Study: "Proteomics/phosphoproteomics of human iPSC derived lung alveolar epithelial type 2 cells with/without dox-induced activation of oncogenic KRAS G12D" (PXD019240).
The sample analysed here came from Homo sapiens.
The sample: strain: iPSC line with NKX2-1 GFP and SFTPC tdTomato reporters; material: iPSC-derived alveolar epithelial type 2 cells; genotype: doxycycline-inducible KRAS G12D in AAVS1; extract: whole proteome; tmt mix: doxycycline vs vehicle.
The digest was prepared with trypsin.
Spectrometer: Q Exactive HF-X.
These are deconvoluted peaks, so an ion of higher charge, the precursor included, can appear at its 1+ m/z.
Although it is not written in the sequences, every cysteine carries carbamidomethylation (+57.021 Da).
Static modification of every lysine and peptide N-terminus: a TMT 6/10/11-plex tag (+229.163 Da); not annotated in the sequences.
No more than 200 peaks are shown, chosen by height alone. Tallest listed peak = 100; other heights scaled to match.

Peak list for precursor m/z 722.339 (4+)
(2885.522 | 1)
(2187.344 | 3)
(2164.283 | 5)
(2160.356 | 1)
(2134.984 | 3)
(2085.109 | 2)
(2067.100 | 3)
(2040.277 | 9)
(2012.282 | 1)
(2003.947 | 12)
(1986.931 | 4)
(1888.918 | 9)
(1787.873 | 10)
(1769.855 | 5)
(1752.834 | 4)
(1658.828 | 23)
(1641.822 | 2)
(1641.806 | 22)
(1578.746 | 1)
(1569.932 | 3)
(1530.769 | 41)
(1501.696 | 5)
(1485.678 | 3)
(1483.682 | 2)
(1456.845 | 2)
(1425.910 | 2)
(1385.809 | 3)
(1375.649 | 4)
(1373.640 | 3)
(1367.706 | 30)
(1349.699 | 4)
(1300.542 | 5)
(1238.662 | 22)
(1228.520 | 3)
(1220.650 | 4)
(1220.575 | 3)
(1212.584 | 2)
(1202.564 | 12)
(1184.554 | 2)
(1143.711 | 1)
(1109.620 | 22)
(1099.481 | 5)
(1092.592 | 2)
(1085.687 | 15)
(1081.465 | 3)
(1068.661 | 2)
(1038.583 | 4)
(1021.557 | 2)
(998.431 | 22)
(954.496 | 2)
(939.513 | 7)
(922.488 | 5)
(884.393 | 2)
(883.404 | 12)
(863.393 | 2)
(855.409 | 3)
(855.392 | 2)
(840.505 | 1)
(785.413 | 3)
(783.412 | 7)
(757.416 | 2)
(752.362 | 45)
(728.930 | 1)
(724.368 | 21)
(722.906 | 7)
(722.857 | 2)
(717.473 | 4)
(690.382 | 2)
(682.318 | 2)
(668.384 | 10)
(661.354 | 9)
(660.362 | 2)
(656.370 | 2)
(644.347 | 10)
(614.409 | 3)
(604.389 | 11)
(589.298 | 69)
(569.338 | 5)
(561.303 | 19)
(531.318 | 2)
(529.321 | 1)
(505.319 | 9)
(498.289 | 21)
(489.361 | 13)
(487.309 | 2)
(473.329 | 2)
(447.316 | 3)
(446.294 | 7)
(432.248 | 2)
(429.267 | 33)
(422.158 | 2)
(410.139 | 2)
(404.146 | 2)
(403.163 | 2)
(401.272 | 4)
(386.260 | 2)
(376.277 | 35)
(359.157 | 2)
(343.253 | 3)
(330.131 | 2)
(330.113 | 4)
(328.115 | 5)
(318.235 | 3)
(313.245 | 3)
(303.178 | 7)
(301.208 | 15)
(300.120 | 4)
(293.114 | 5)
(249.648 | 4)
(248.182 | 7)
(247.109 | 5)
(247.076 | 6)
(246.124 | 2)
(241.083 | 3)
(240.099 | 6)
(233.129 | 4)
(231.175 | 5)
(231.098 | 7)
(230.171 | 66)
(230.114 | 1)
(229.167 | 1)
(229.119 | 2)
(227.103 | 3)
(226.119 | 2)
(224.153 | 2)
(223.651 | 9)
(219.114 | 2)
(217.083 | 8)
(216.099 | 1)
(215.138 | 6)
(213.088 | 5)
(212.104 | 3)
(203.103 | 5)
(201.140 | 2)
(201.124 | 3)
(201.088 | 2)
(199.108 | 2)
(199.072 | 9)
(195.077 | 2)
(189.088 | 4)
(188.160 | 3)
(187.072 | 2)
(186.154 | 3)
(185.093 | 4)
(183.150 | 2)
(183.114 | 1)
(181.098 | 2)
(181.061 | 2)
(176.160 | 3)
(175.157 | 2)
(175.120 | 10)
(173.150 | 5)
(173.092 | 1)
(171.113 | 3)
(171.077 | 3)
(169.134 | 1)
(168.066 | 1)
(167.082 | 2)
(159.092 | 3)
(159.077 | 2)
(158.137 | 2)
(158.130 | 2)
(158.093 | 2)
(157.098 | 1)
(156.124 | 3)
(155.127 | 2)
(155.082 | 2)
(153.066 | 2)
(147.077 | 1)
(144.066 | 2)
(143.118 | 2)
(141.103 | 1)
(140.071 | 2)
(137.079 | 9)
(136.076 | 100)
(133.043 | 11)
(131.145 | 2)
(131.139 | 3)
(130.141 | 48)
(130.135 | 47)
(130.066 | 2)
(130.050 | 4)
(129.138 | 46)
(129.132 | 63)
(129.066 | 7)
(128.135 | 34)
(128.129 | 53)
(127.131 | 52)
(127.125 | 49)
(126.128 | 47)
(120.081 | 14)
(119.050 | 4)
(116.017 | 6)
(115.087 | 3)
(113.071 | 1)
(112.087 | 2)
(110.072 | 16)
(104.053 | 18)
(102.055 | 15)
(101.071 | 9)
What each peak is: 101.071 imm Q, 102.055 imm E, 104.053 imm M, 112.087 imm R-NH3, 126.128 reporter ion, 127.125 reporter ion, 127.131 reporter ion, 128.129 reporter ion, 128.135 reporter ion, 129.132 reporter ion, 129.138 reporter ion, 130.135 reporter ion, 130.141 reporter ion, 131.139 reporter ion, 131.145 reporter ion, 133.043 imm C(cam), 136.076 imm Y, 137.079 imm Y isotope, 143.118 internal AV-CO, 171.113 internal AV, 173.092 internal EA-CO, 189.088 internal DT-CO, 199.072 internal DT-H2O, 201.088 internal EA, 203.103 internal TE-CO, 213.088 internal TE-H2O, 217.083 internal DT, 230.171 tag ion, 231.098 internal TE, 231.175 tag ion isotope, 247.076 internal MD, 293.114 internal YE, 301.208 b1, 330.131 internal EEA, 359.157 internal TEQ, 376.277 y1, 401.272 a2, 404.146 internal YEE-H2O, 410.139 internal YMD, 422.158 internal YEE, 429.267 b2, 487.309 y2-H2O, 505.319 y2, 561.303 a3, 589.298 b3, 668.384 y3, 724.368 a4, 752.362 b4, 783.412 y4, 855.409 a5, 883.404 b5, 922.488 y5-NH3, 939.513 y5, 998.431 b6, 1021.557 y6-NH3, 1038.583 y6, 1081.465 b7-H2O, 1092.592 y7-NH3, 1099.481 b7, 1109.620 y7, 1220.650 y8-H2O, 1228.520 b8, 1238.662 y8, 1349.699 y9-H2O, 1367.706 y9, 1530.769 y10, 1641.806 y11-NH3, 1658.828 y11, 1769.855 y12-H2O, 1787.873 y12, 1888.918 y13, 1986.931 y14-NH3, 2003.947 y14, 2134.984 y15
Rank 1: AQCYMDTEQYEEAVRDYEK (confidence 99%)
Calculated mass: 2885.3254 Da; Explained intensity: 74%; Protein match: DnaJ homolog subfamily C member 7 (DNAJC7, Q99615); Measured neutral mass: 2885.327 Da